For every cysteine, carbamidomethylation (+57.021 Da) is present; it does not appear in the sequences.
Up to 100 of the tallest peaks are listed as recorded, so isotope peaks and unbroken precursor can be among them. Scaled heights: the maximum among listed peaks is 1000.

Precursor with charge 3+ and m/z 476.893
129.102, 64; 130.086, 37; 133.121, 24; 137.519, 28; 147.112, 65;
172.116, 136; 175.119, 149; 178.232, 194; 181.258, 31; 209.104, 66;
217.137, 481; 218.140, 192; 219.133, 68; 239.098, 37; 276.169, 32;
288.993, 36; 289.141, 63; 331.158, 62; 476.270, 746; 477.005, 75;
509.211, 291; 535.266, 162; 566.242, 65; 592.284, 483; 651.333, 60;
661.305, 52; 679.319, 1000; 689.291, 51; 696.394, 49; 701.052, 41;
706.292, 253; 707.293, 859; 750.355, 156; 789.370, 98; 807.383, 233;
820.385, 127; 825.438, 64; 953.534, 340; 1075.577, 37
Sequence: AHGQDLGASGSCLR, 0.99
Elemental formula: C56H93N21O21S; Matched intensity: 39%; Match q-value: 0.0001; Precursor neutral mass: 1427.657 Da
Fragment ions: y1 175.119, b2 209.104, b7-H2O++ 331.158, b5 509.211, y4 535.266, y5 592.284, b7-H2O 661.305, b7 679.319, b8 750.355, y8-H2O 789.370, y8 807.383

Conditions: Organisms in this study: Spodoptera frugiperda and Trichoplusia ni. Conditions of this sample: strain: High Five; material: cells; extract: tryptic peptides, high pH reversed-phase prefractionated; method: MaxQuant Andromeda peak list, HCD FTMS. Protein digestion was performed with trypsin. Charge deconvolution was applied to those fragments whose charge was readable.